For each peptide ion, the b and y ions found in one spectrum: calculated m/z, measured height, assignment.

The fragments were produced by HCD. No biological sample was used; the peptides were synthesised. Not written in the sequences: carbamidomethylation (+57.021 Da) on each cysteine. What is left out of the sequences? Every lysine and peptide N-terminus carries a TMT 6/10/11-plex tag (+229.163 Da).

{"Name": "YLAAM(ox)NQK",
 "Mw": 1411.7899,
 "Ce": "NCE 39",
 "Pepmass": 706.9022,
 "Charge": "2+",
 "mass_to_charge": [376.276, 393.234, 504.334, 506.318, 577.355, 618.377, 648.392, 907.487],
 "ab": [36, 100, 18, 57, 54, 29, 39, 4],
 "annotation": ["y_1", "b_1", "y_2", "b_2", "b_3", "y_3", "b_4", "y_6"]}

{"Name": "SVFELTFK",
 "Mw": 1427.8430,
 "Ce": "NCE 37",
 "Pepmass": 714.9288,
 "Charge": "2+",
 "mass_to_charge": [317.202, 376.276, 416.271, 523.344, 563.339, 624.392, 692.382, 737.476, 805.466, 866.518, 906.513, 1013.587, 1112.655],
 "ab": [90, 53, 61, 55, 41, 73, 100, 63, 59, 21, 56, 50, 20],
 "annotation": ["b_1", "y_1", "b_2", "y_2", "b_3", "y_3", "b_4", "y_4", "b_5", "y_5", "b_6", "y_6", "y_7"]}

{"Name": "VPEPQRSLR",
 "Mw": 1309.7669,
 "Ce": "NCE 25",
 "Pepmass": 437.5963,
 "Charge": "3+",
 "mass_to_charge": [175.119, 329.239, 375.235, 378.727, 468.777, 491.775, 512.293, 555.334, 568.835],
 "ab": [7, 15, 3, 100, 2, 12, 2, 50, 8],
 "annotation": ["y_1", "b_1", "y_3", "y_6++", "b_6++", "y_8++", "b_7++", "b_3", "b_8++"]}

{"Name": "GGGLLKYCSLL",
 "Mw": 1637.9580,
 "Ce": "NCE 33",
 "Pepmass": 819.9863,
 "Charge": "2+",
 "mass_to_charge": [245.186, 287.192, 332.218, 344.213, 401.235, 492.834, 514.319, 574.366, 627.403, 654.381, 697.897, 754.439, 984.661, 1012.570, 1125.654, 1147.724, 1238.738, 1295.760, 1352.781],
 "ab": [3, 11, 2, 7, 9, 44, 19, 33, 16, 52, 91, 100, 5, 13, 7, 3, 2, 2, 7],
 "annotation": ["y_2", "b_1", "y_3", "b_2", "b_3", "b_6++", "b_4", "b_7++", "b_5", "b_8++", "b_9++", "b_10++", "b_6", "y_6", "y_7", "b_7", "y_8", "y_9", "y_10"]}

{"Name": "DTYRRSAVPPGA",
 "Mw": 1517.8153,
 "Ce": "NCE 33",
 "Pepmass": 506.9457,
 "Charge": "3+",
 "mass_to_charge": [244.129, 341.182, 345.197, 540.293, 587.820, 589.828],
 "ab": [53, 100, 40, 33, 27, 27],
 "annotation": ["y_3", "y_4", "b_1", "b_7++", "y_11++", "b_8++"]}

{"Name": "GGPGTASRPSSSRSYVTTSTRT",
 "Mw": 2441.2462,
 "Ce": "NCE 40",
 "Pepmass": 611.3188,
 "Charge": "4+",
 "mass_to_charge": [120.066, 287.192, 344.213, 457.256, 464.246, 476.590, 498.287, 505.601, 559.955, 565.294, 586.307, 592.978, 599.335, 626.660, 636.331, 660.343, 666.342, 670.372, 673.339, 689.354, 700.354, 716.855, 719.361, 723.036, 765.381, 928.473, 1015.505],
 "ab": [4, 2, 7, 13, 6, 6, 11, 1, 4, 15, 100, 3, 11, 3, 6, 4, 21, 5, 2, 5, 2, 5, 2, 7, 30, 3, 5],
 "annotation": ["y_1", "b_1", "b_2", "b_8++", "y_4", "b_13+++", "b_4", "b_14+++", "b_15+++", "y_5", "y_10++", "b_16+++", "b_5", "b_17+++", "b_12++", "b_18+++", "y_6", "b_6", "y_12++", "b_19+++", "y_20+++", "y_13++", "y_21+++", "b_20+++", "y_14++", "y_8", "y_9"]}

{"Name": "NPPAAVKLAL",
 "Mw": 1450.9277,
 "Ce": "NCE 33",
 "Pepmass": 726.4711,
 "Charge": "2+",
 "mass_to_charge": [316.223, 344.213, 441.266, 506.342, 554.868, 568.863, 609.356, 625.405, 660.924, 673.481, 680.393, 772.549, 779.461, 843.586, 914.624, 1011.676, 1108.729],
 "ab": [14, 100, 8, 4, 56, 16, 3, 20, 26, 6, 3, 3, 3, 3, 2, 7, 32],
 "annotation": ["y_3", "b_1", "b_2", "y_8++", "y_9++", "b_7++", "b_4", "b_8++", "b_9++", "y_4", "b_5", "y_5", "b_6", "y_6", "y_7", "y_8", "y_9"]}

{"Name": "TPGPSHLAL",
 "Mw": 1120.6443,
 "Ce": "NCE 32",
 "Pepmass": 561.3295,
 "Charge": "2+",
 "mass_to_charge": [203.139, 316.223, 331.218, 403.722, 453.282, 460.264, 485.292, 495.782, 669.377, 791.441, 806.436],
 "ab": [2, 1, 7, 100, 2, 44, 4, 32, 21, 2, 6],
 "annotation": ["y_2", "y_3", "b_1", "b_6++", "y_4", "b_7++", "b_3", "b_8++", "b_5", "y_8", "b_6"]}

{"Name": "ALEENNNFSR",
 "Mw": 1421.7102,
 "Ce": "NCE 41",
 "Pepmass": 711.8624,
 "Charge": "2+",
 "mass_to_charge": [175.119, 262.151, 301.207, 409.219, 414.291, 523.262, 543.334, 637.305, 672.377, 751.348, 786.419, 880.391, 900.462, 1009.433, 1014.505, 1122.517],
 "ab": [99, 19, 100, 18, 75, 17, 84, 14, 59, 37, 54, 32, 37, 22, 25, 27],
 "annotation": ["y_1", "y_2", "b_1", "y_3", "b_2", "y_4", "b_3", "y_5", "b_4", "y_6", "b_5", "y_7", "b_6", "y_8", "b_7", "y_9"]}

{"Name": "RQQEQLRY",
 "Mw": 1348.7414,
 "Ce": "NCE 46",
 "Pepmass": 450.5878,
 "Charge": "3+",
 "mass_to_charge": [182.081, 193.639, 257.669, 321.698, 338.182, 386.219, 386.271, 450.248, 451.266, 506.790, 514.330, 579.325, 708.367, 771.431],
 "ab": [36, 37, 23, 53, 52, 100, 88, 85, 69, 20, 96, 53, 36, 36],
 "annotation": ["y_1", "b_1++", "b_2++", "b_3++", "y_2", "b_4++", "b_1", "b_5++", "y_3", "b_6++", "b_2", "y_4", "y_5", "b_4"]}

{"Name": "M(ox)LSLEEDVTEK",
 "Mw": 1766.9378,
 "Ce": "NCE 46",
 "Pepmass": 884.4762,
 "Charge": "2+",
 "mass_to_charge": [376.276, 377.206, 490.290, 505.318, 577.322, 606.366, 690.406, 705.434, 820.461, 949.504, 1078.547, 1191.631, 1278.663],
 "ab": [100, 34, 6, 45, 5, 48, 1, 35, 11, 6, 4, 4, 2],
 "annotation": ["y_1", "b_1", "b_2", "y_2", "b_3", "y_3", "b_4", "y_4", "y_5", "y_6", "y_7", "y_8", "y_9"]}

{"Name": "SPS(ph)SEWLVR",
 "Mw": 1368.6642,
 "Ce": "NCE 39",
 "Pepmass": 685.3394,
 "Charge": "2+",
 "mass_to_charge": [175.119, 274.187, 317.202, 387.271, 414.255, 573.351, 702.393, 789.425, 797.328, 983.407],
 "ab": [100, 10, 74, 11, 3, 36, 4, 8, 5, 2],
 "annotation": ["y_1", "y_2", "b_1", "y_3", "b_2", "y_4", "y_5", "y_6", "b_5", "b_6"]}

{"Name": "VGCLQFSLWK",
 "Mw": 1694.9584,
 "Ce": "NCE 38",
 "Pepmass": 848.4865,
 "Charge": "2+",
 "mass_to_charge": [329.239, 376.276, 386.260, 519.303, 546.291, 562.355, 659.375, 675.439, 762.471, 787.433, 909.540, 934.502, 1021.534, 1037.598, 1134.618, 1150.682, 1310.713, 1320.697, 1367.734],
 "ab": [68, 100, 25, 6, 51, 76, 32, 26, 35, 53, 28, 25, 31, 13, 15, 6, 3, 6, 12],
 "annotation": ["b_1", "y_1", "b_2", "y_6++", "b_3", "y_2", "b_4", "y_3", "y_4", "b_5", "y_5", "b_6", "b_7", "y_6", "b_8", "y_7", "y_8", "b_9", "y_9"]}

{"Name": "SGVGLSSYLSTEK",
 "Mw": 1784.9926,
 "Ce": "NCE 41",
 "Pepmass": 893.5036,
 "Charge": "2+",
 "mass_to_charge": [317.202, 374.224, 376.276, 473.292, 505.318, 530.314, 606.366, 643.398, 693.398, 730.430, 806.482, 817.462, 969.545, 980.525, 1056.578, 1093.609, 1143.609, 1180.641, 1256.694, 1281.689, 1313.715, 1410.731, 1412.783, 1469.805],
 "ab": [49, 88, 85, 62, 34, 100, 31, 48, 51, 39, 23, 45, 13, 29, 10, 15, 12, 7, 2, 2, 7, 3, 2, 2],
 "annotation": ["b_1", "b_2", "y_1", "b_3", "y_2", "b_4", "y_3", "b_5", "y_4", "b_6", "y_5", "b_7", "y_6", "b_8", "y_7", "b_9", "y_8", "b_10", "y_9", "b_11", "y_10", "b_12", "y_11", "y_12"]}